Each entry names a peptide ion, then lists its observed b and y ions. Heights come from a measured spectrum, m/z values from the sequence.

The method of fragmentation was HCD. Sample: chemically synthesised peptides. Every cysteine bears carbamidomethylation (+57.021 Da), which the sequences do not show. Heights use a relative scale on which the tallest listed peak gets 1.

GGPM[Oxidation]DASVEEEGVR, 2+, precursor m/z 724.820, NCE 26
(175.119, 0.050) y_1
(212.103, 0.090) b_3
(331.209, 0.080) y_3
(359.138, 0.130) b_4
(460.251, 0.070) y_4
(474.165, 0.090) b_5
(545.202, 0.090) b_6
(589.294, 0.090) y_5
(632.234, 0.030) b_7
(667.798, 1.000) y_12²⁺
(696.309, 0.060) y_13²⁺
(718.337, 0.230) y_6
(731.303, 0.020) b_8
(817.405, 0.150) y_7
(860.345, 0.010) b_9
(904.437, 0.440) y_8
(975.474, 0.210) y_9
(1090.501, 0.230) y_10
(1237.536, 0.040) y_11

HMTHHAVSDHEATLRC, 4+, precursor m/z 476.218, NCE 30
(179.048, 0.160) y_1
(269.107, 0.190) b_2
(275.144, 0.050) y_4²⁺
(322.640, 0.340) b_5²⁺
(335.150, 0.160) y_2
(358.158, 0.210) b_6²⁺
(370.154, 0.150) b_3
(375.184, 0.060) y_6²⁺
(385.170, 0.340) b_10³⁺
(428.184, 0.400) b_11³⁺
(443.714, 0.280) y_7²⁺
(448.234, 0.280) y_3
(451.208, 0.190) b_8²⁺
(451.863, 0.080) b_12³⁺
(465.886, 0.430) y_12³⁺
(507.213, 0.340) b_4
(508.722, 0.560) b_9²⁺
(544.743, 0.210) y_9²⁺
(545.255, 0.090) y_14³⁺
(549.281, 0.630) y_4
(577.251, 0.200) b_10²⁺
(588.935, 0.110) y_15³⁺
(594.277, 0.400) y_10²⁺
(620.318, 1.000) y_5
(629.796, 0.580) y_11²⁺
(698.325, 0.160) y_12²⁺
(749.361, 0.530) y_6
(1016.437, 0.070) b_9

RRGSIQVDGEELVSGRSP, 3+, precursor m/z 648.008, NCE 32
(349.706, 0.059) b_6²⁺
(456.754, 1.000) b_8²⁺
(457.263, 0.353) b_4
(503.257, 0.177) y_5
(549.786, 0.118) b_10²⁺
(602.326, 0.177) y_6
(614.307, 0.235) b_11²⁺
(670.849, 0.118) b_12²⁺
(715.410, 0.118) y_7
(720.384, 0.059) b_13²⁺
(844.452, 0.059) y_8
(1030.516, 0.294) y_10

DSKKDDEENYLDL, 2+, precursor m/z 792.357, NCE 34
(132.102, 0.390) y_1
(203.066, 0.317) b_2
(247.129, 1.000) y_2
(331.161, 0.098) b_3
(345.159, 0.098) b_6²⁺
(360.213, 0.122) y_3
(459.256, 0.195) b_4
(474.201, 0.244) b_8²⁺
(531.223, 0.829) b_9²⁺
(574.283, 0.342) b_5
(612.754, 0.659) b_10²⁺
(669.296, 0.098) b_11²⁺
(689.310, 0.488) b_6
(726.810, 0.122) b_12²⁺
(818.353, 0.317) b_7
(947.395, 0.512) b_8
(1061.438, 0.976) b_9
(1224.501, 0.634) b_10
(1452.613, 0.098) b_12

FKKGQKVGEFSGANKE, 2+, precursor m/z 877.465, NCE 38
(276.155, 1.000) y_2
(390.198, 0.620) y_3
(461.287, 0.360) b_4
(518.257, 0.300) y_5
(589.346, 0.410) b_5
(605.289, 0.400) y_6
(682.870, 0.310) b_13²⁺
(717.441, 0.390) b_6
(739.884, 0.700) y_14²⁺
(752.357, 0.430) y_7
(816.509, 0.500) b_7
(938.421, 0.800) y_9
(1002.573, 0.400) b_9
(1037.490, 0.460) y_10
(1149.641, 0.410) b_10
(1165.585, 0.530) y_11
(1350.665, 0.780) y_13
(1478.775, 0.390) b_14

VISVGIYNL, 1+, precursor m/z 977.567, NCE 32
(213.160, 0.430) b_2
(246.145, 0.360) y_2
(300.192, 0.430) b_3
(399.260, 0.040) b_4
(409.208, 0.400) y_3
(456.282, 1.000) b_5
(522.292, 0.040) y_4
(569.366, 0.200) b_6
(579.314, 0.060) y_5
(678.382, 0.090) y_6
(732.429, 0.050) b_7
(765.414, 0.040) y_7
(846.472, 0.030) b_8

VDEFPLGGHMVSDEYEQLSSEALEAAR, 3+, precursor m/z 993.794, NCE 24
(175.119, 0.060) y_1
(215.103, 0.080) b_2
(246.156, 0.070) y_2
(317.193, 0.140) y_3
(344.145, 0.190) b_3
(446.236, 0.180) y_4
(491.214, 0.130) b_4
(523.777, 0.020) y_10²⁺
(559.320, 0.150) y_5
(587.807, 0.050) y_11²⁺
(588.266, 0.010) b_5
(630.357, 0.220) y_6
(652.328, 0.020) y_12²⁺
(692.814, 0.010) b_13²⁺
(701.350, 0.020) b_6
(733.860, 0.020) y_13²⁺
(757.335, 0.060) b_14²⁺
(759.400, 0.180) y_7
(838.867, 0.070) b_15²⁺
(846.432, 0.390) y_8
(899.411, 0.020) y_16²⁺
(903.388, 0.140) b_16²⁺
(933.464, 1.000) y_9
(952.452, 0.010) b_9
(967.417, 0.300) b_17²⁺
(1023.959, 0.200) b_18²⁺
(1046.548, 0.340) y_10
(1067.475, 0.060) b_19²⁺
(1083.493, 0.040) b_10
(1111.505, 0.020) y_20²⁺
(1140.016, 0.030) y_21²⁺
(1174.606, 0.150) y_11
(1182.561, 0.100) b_11
(1196.558, 0.010) y_22²⁺
(1211.031, 0.040) b_22²⁺
(1245.084, 0.210) y_23²⁺
(1267.573, 0.020) b_23²⁺
(1269.593, 0.030) b_12
(1303.649, 0.080) y_12
(1318.619, 0.030) y_24²⁺
(1332.094, 0.010) b_24²⁺
(1384.620, 0.030) b_13
(1466.712, 0.010) y_13
(1513.663, 0.070) b_14
(1676.726, 0.040) b_15
(1805.769, 0.050) b_16
(1933.827, 0.010) b_17

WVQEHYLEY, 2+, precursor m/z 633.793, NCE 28
(182.081, 1.000) y_1
(286.155, 0.392) b_2
(311.124, 0.177) y_2
(414.214, 0.101) b_3
(422.193, 0.152) b_6²⁺
(478.735, 0.051) b_7²⁺
(543.256, 0.329) b_4
(587.271, 0.025) y_4
(680.315, 0.203) b_5
(724.330, 0.203) y_5
(843.378, 0.519) b_6
(853.373, 0.114) y_6
(956.462, 0.722) b_7
(981.431, 0.633) y_7
(1080.500, 0.354) y_8
(1085.505, 0.607) b_8

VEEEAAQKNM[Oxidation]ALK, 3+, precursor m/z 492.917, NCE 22
(229.118, 0.286) b_2
(460.255, 0.016) y_8²⁺
(495.774, 0.048) y_9²⁺
(560.295, 0.079) y_10²⁺
(624.816, 1.000) y_11²⁺
(689.338, 0.492) y_12²⁺

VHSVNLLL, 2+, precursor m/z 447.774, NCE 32
(132.102, 0.350) y_1
(237.135, 0.260) b_2
(245.186, 0.110) y_2
(269.143, 0.070) b_5²⁺
(324.167, 0.140) b_3
(325.685, 0.010) b_6²⁺
(423.235, 0.070) b_4
(537.278, 0.850) b_5
(650.362, 1.000) b_6
(763.446, 0.060) b_7

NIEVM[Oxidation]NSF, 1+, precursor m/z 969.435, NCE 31
(166.086, 0.220) y_1
(228.134, 0.690) b_2
(253.118, 0.060) y_2
(357.177, 1.000) b_3
(367.161, 0.100) y_3
(456.245, 0.350) b_4
(514.197, 0.220) y_4
(603.281, 0.120) b_5
(613.265, 0.060) y_5